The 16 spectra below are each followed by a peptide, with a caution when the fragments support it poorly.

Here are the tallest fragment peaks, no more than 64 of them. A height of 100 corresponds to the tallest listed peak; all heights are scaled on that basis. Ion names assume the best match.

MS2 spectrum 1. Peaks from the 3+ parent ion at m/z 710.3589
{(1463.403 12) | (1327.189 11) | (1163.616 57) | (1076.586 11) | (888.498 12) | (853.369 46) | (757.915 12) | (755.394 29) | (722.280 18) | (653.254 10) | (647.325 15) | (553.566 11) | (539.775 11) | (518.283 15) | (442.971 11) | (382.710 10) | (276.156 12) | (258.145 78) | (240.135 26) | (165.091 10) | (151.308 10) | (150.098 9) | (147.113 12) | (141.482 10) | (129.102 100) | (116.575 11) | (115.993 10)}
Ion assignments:
y1	147.11
y2	276.16
y4	518.28
y5	647.33
y7	888.50
y9	1076.59
y10	1163.62
b2	258.15
b5	653.25
b7	853.37
y1-H2O	129.10
b2-H2O	240.14
b6-H2O	722.28
b7-H3PO4	755.39
Peptide matches:
* KES(ph)EVSLLSTSIKEIEEK	high
Mass error: -0.2 ppm

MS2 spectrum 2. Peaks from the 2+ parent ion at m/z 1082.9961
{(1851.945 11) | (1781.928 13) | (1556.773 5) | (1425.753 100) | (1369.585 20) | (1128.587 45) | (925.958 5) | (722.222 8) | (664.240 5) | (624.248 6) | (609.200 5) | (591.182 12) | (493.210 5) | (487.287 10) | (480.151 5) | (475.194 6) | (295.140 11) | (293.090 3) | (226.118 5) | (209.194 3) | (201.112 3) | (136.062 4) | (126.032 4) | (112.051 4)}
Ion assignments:
y5	487.29
y11	1128.59
y14	1425.75
y15	1556.77
y17	1781.93
b5	609.20
y18-H3PO4++	925.96
b5-H2O	591.18
b6-H2O	722.22
PQ internal	226.12
SS(ph)PQ internal	480.15
Peptide matches:
* ESS(ph)PQMPSLPNITSEPSGVK	moderate
* ES(ph)SPQMPSLPNITSEPSGVK	very low

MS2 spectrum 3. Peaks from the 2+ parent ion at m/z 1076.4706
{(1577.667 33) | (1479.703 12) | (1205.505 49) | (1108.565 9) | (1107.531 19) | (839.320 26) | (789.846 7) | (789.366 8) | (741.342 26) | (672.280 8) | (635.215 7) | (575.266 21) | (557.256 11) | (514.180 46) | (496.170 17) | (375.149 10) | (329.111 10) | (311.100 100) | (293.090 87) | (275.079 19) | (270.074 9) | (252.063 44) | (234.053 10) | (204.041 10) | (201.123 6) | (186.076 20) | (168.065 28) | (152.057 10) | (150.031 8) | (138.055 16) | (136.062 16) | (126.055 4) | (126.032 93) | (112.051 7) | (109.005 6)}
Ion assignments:
y7	839.32
y11	1205.51
b2	201.12
b6	575.27
b16	1577.67
y11-H3PO4	1107.53
b6-H2O	557.26
b8-H2O	741.34
b16-H3PO4	1479.70
TSGE internal	375.15
Peptide matches:
* TVTSGEPSTSPPTAPS(ph)PTDDK	moderate
* TVTSGEPSTSPPTAPSPT(ph)DDK	very low

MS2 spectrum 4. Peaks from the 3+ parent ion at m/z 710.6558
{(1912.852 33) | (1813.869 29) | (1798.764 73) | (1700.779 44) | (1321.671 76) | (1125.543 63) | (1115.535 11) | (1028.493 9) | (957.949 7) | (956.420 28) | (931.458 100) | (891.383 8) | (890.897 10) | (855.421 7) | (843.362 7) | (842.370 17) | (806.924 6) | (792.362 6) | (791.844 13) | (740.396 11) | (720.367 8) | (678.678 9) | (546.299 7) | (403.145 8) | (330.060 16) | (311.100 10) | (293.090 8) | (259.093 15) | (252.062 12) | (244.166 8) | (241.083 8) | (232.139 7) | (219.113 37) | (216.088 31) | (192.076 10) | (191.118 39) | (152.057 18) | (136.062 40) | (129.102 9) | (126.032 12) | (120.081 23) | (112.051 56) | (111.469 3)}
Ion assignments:
y2	232.14
y5	546.30
y7	720.37
y9	931.46
y11	1115.54
y15++	791.84
y16++	842.37
y17	1798.76
y18++	956.42
b2	219.11
y17-H3PO4	1700.78
y17-NH3++	891.38
y18-H3PO4	1813.87
a2	191.12
immonium F	120.08
Peptide matches:
* AFIDTGKDS(ph)PSPNSSSNLGR	moderate
* AFIDTGKDSPS(ph)PNSSSNLGR	very low

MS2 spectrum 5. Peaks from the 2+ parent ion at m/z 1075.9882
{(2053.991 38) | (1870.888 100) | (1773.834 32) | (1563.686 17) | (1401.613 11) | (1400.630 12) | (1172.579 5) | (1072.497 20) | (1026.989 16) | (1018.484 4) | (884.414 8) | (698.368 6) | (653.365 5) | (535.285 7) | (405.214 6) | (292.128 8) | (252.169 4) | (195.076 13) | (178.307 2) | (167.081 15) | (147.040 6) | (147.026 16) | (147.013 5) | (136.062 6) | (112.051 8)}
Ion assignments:
y4	535.29
y7	884.41
y9	1072.50
y12	1400.63
y13	1563.69
y15	1773.83
y16	1870.89
b6-H3PO4	653.37
prec-H3PO4++	1026.99
Peptide matches:
* IS(ph)PPLYNDVSTGEYWTTK	high
Mass error: +0.4 ppm

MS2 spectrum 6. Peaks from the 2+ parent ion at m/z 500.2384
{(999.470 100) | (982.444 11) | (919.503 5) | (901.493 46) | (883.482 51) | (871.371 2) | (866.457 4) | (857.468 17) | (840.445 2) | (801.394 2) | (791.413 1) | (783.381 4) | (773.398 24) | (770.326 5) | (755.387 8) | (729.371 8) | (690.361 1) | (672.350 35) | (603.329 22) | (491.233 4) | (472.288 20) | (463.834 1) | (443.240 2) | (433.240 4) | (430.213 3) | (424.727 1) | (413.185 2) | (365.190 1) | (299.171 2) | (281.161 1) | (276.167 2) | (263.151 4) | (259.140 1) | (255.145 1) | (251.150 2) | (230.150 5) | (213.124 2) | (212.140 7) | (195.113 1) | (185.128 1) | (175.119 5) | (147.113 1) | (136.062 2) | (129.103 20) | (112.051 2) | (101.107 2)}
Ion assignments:
y1	175.12
y2	276.17
y4	472.29
y5	603.33
y6	770.33
y7	871.37
b2	230.15
b7++	413.19
y2-NH3	259.14
y6-H3PO4	672.35
y7-H3PO4	773.40
b2-H2O	212.14
b2-NH3	213.12
b3-H3PO4	299.17
b4-H3PO4	430.21
a1	101.11
prec-H2O++	491.23
prec	999.47
Peptide matches:
* KTS(ph)MPVTR	very high
Mass error: +0.2 ppm

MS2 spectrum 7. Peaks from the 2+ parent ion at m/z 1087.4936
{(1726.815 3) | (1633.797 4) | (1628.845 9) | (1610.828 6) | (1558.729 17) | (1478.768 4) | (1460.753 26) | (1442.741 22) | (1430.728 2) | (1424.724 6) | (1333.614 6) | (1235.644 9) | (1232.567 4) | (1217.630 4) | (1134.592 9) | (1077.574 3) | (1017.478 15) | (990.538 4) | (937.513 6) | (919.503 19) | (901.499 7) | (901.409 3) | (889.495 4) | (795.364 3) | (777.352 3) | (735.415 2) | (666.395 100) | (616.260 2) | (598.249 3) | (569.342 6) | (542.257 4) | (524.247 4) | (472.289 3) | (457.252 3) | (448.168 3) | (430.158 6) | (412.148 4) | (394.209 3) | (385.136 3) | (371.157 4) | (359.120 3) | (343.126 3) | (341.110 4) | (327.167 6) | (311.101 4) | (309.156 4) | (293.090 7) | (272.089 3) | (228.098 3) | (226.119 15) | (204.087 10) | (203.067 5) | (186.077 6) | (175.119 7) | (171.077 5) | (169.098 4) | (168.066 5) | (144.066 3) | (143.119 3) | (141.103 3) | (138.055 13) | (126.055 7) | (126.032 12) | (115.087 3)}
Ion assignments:
y1	175.12
y4	472.29
y5	569.34
y6	666.40
y9	1017.48
y12	1232.57
y13	1333.61
y15	1558.73
y17	1726.82
b2	203.07
b5	448.17
b7	616.26
y7-H3PO4	735.42
y9-H3PO4	919.50
y10-H3PO4	990.54
y11-H3PO4	1077.57
y12-H3PO4	1134.59
y13-H3PO4	1235.64
y15-H3PO4	1460.75
y17-H3PO4	1628.85
b3-H2O	272.09
b4-H2O	359.12
b5-H2O	430.16
b7-H2O	598.25
AP-CO internal	141.10
AP internal	169.10
PQ internal	226.12
PQT-H2O internal	309.16
PQT internal	327.17
PAPQ internal	394.21
PQTGSA internal	542.26
Peptide matches:
* SDSSAPAPQTGSAPSS(ph)PPPTVR	high
Mass error: +1.7 ppm

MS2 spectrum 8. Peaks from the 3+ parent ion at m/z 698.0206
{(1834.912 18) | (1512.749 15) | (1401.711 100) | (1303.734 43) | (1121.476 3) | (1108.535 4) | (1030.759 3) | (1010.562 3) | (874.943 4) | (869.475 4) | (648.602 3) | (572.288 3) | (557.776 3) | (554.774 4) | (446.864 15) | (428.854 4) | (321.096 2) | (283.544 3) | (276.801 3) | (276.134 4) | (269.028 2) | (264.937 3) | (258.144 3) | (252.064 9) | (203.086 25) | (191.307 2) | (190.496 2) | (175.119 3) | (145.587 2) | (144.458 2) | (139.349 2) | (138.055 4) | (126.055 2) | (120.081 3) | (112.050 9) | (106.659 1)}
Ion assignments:
y1	175.12
y9	1108.54
y9++	554.77
y12	1401.71
y16	1834.91
b3	258.14
y9-H3PO4	1010.56
y12-H3PO4	1303.73
y13-NH3	1512.75
FQ internal	276.13
immonium F	120.08
Peptide matches:
* SGISAFQPPVPTLKS(ph)PTER	low

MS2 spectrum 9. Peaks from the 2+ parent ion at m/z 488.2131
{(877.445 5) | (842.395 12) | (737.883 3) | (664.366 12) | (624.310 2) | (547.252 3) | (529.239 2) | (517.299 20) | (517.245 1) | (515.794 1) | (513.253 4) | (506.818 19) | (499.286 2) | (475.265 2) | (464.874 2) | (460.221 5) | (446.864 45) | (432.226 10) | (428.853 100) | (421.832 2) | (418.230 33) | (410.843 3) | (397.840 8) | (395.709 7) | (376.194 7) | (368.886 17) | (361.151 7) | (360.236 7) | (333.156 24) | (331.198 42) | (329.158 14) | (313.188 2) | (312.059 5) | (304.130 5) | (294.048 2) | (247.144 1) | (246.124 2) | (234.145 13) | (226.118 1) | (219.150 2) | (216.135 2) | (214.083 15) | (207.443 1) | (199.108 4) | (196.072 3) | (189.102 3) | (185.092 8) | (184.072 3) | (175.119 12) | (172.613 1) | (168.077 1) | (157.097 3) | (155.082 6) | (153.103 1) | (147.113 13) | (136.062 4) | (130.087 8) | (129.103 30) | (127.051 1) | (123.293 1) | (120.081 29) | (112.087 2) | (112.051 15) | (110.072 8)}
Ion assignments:
y1	147.11
y2	234.15
y3	331.20
y4	418.23
y5	517.30
y6	664.37
b3	312.06
y1-H2O	129.10
y1-NH3	130.09
y2-H2O	216.14
y3-H2O	313.19
y5-H2O	499.29
y8-H3PO4++	395.71
b2-H2O	127.05
b3-H3PO4	214.08
b3-H2O	294.05
b4-H3PO4	361.15
b5-H3PO4	460.22
b6-H3PO4	547.25
immonium F	120.08
Peptide matches:
* SGS(ph)FVSPSK	high
* S(ph)GSFVSPSK	very low
Mass error: +0.6 ppm

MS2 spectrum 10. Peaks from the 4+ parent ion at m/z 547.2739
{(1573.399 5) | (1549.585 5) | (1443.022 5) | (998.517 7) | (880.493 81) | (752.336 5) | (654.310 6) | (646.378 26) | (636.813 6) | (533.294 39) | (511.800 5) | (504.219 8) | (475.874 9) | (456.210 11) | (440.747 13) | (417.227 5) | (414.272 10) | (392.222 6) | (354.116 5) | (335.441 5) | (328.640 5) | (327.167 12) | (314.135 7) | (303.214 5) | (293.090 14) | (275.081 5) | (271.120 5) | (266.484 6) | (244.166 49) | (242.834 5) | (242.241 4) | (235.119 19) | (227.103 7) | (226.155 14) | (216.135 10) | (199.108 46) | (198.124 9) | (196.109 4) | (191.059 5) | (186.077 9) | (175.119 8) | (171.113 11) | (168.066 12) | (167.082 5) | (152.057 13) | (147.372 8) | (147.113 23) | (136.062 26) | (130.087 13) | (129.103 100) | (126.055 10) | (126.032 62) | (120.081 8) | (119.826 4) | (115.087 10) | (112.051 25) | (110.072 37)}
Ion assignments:
y1	147.11
y2	244.17
y5	533.29
y6	646.38
y7++	392.22
y8	880.49
y8++	440.75
b2	199.11
y1-H2O	129.10
y1-NH3	130.09
y2-H2O	226.16
b6-H3PO4	654.31
a2	171.11
PES internal	314.14
immonium H	110.07
Peptide matches:
* TPS(ph)KEEPESKIPHLSTTPK	low
* TPSKEEPES(ph)KIPHLSTTPK	low

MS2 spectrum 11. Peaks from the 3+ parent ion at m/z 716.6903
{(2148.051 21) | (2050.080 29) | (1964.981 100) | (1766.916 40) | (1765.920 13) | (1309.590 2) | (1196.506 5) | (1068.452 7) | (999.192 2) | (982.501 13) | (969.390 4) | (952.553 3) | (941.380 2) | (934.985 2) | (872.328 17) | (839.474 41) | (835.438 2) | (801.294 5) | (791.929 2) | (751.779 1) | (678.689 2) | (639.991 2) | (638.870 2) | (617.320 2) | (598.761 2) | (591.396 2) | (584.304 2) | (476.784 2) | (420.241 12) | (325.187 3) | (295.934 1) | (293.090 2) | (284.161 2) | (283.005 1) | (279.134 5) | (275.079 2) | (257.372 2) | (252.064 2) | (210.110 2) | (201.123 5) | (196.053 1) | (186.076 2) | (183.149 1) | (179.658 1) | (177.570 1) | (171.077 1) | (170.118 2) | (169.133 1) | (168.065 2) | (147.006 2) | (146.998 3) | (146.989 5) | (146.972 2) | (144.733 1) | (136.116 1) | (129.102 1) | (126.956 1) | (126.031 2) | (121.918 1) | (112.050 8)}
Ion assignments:
y7	839.47
y7++	420.24
y8	952.55
y8++	476.78
y11++	638.87
b7	801.29
b8	872.33
b9	969.39
b10	1068.45
b11	1196.51
b11++	598.76
b12	1309.59
y1-H2O	129.10
prec	2148.05
PVQ internal	325.19
Peptide matches:
* ARSY(ph)AGDAPVQLPLDNRPK	high
Mass error: -1.6 ppm

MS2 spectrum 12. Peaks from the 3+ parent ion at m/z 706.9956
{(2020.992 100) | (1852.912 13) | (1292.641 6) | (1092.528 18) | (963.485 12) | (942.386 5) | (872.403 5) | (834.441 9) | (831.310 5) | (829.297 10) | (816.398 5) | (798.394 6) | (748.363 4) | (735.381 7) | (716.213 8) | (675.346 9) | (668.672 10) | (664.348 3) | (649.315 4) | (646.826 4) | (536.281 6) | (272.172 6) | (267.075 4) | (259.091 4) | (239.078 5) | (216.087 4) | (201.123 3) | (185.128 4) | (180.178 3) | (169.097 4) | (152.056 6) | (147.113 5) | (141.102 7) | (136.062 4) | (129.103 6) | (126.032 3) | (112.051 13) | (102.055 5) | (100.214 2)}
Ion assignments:
y1	147.11
y7	834.44
y8	963.49
y9	1092.53
y11	1292.64
y11++	646.83
y17	1852.91
b2	267.08
y1-H2O	129.10
b2-H3PO4	169.10
b9-H3PO4	816.40
a2	239.08
immonium E	102.06
Peptide matches:
* S(ph)VTGTVAMSLEEEAEMVKK	high
Mass error: +1.1 ppm

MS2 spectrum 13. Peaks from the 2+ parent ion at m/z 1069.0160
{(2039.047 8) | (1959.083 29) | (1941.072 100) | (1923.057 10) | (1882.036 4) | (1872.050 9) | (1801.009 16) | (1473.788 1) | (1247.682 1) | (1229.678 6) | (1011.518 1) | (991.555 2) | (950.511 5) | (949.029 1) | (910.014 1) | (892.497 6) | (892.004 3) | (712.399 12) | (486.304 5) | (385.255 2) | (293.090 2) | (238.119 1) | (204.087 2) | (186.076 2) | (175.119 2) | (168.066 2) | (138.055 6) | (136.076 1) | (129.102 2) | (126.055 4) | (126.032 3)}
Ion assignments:
y1	175.12
y3	385.26
y4	486.30
y6	712.40
y9-H3PO4	991.56
y16-H3PO4	1801.01
y17-H3PO4	1872.05
b3-H3PO4	238.12
b9-H3PO4	950.51
Peptide matches:
* S(ph)APPQLFARPLS(ph)PETPIR	high
Mass error: +0.2 ppm

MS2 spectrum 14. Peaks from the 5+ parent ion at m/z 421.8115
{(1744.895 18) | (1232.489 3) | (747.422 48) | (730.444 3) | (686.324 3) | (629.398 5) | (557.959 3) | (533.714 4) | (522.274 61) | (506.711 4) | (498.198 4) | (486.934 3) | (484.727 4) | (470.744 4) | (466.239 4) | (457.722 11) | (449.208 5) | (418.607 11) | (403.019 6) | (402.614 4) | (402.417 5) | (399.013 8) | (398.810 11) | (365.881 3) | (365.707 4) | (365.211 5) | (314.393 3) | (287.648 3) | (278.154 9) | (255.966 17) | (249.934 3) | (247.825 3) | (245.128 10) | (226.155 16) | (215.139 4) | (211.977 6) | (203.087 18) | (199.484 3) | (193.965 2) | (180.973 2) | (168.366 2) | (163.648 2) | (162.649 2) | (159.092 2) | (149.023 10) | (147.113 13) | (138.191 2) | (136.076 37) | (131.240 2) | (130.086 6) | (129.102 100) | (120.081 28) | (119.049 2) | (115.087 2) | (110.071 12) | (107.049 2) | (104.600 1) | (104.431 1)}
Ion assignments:
y1	147.11
y2	278.15
y4	522.27
y6	747.42
y9+++	365.21
y12+++	486.93
b8++	506.71
y1-H2O	129.10
y1-NH3	130.09
b6-H3PO4	686.32
b8-H3PO4++	457.72
b8-NH3++	498.20
b9-NH3++	533.71
KP internal	226.16
PF internal	245.13
immonium H	110.07
immonium F	120.08
immonium Y	136.08
Peptide matches:
* KYSTS(ph)HLDAFKPKPFMK	low
* KYS(ph)TSHLDAFKPKPFMK	very low
* KYST(ph)SHLDAFKPKPFMK	very low

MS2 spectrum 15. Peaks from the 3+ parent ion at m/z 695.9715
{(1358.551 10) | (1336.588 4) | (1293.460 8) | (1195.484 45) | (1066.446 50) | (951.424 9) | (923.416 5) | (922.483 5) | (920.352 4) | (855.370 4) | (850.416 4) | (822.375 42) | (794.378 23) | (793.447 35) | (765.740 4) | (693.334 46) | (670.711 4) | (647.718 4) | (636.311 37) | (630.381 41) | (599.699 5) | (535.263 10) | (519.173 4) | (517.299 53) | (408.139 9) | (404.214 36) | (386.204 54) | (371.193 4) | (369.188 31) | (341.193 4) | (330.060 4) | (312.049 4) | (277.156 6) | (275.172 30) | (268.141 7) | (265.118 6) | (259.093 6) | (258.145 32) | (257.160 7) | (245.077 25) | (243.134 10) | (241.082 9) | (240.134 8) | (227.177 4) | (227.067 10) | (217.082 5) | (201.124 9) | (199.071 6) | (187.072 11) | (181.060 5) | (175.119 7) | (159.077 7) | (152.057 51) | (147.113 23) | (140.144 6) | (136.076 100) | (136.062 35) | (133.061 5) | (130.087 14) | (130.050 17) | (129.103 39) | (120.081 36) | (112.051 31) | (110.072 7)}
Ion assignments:
y1	147.11
y2	275.17
y3	404.21
y4	517.30
y5	630.38
y6	793.45
y7	922.48
b2	268.14
b3	369.19
b8	920.35
b11	1293.46
y1-H2O	129.10
y1-NH3	130.09
y2-H2O	257.16
y2-NH3	258.15
y3-H2O	386.20
b5-H3PO4	535.26
b6-H3PO4	636.31
b7-H3PO4	693.33
b8-H3PO4	822.38
b9-H3PO4	951.42
b10-H3PO4	1066.45
b11-H3PO4	1195.48
b12-H3PO4	1358.55
a3	341.19
TG internal	159.08
GE internal	187.07
ED-CO internal	217.08
ED-H2O internal	227.07
LI internal	227.18
EE-H2O internal	241.08
IE internal	243.13
ED internal	245.08
EE internal	259.09
YL internal	277.16
IEQ internal	371.19
DEY internal	408.14
immonium Y	136.08
Peptide matches:
* (pyro)-QRTPS(ph)TGEEDEYLIEQK	high
* (pyro)-QRTPST(ph)GEEDEYLIEQK	very low
Mass error: -0.6 ppm

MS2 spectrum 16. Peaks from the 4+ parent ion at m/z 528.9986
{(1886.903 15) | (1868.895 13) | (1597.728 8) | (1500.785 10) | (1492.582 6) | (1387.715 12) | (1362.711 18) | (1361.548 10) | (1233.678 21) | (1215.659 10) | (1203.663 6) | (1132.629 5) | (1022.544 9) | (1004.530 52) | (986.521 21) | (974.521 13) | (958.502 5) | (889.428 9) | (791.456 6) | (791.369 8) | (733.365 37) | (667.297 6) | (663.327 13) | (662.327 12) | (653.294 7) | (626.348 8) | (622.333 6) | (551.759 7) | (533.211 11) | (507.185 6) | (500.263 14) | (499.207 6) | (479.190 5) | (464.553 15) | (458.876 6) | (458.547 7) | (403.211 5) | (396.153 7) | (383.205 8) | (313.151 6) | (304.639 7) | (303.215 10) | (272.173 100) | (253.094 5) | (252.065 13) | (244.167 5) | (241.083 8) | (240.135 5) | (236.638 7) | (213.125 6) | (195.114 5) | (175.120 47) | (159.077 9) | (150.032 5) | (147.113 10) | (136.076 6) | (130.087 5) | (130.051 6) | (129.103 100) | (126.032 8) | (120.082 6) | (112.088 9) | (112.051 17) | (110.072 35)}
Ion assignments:
y1	175.12
y2	272.17
y9++	551.76
b5	653.29
y6-H3PO4	622.33
y9-H3PO4	1004.53
y10-H3PO4	1132.63
y11-H3PO4	1233.68
y12-H3PO4	1362.71
y16-H3PO4	1886.90
b2-H2O	240.14
b4-NH3	499.21
PER internal	383.21
EEH internal	396.15
immonium H	110.07
immonium R-NH3	112.09
Peptide matches:
* KEEEHETKPERPPSS(ph)PR	moderate
* KEEEHETKPERPPS(ph)SPR	very low

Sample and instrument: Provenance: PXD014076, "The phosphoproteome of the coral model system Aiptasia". The sample is from Exaiptasia diaphana. The protein sample was treated with trypsin for digestion. Fragments with a clear isotope pattern were recalculated as singly charged ions.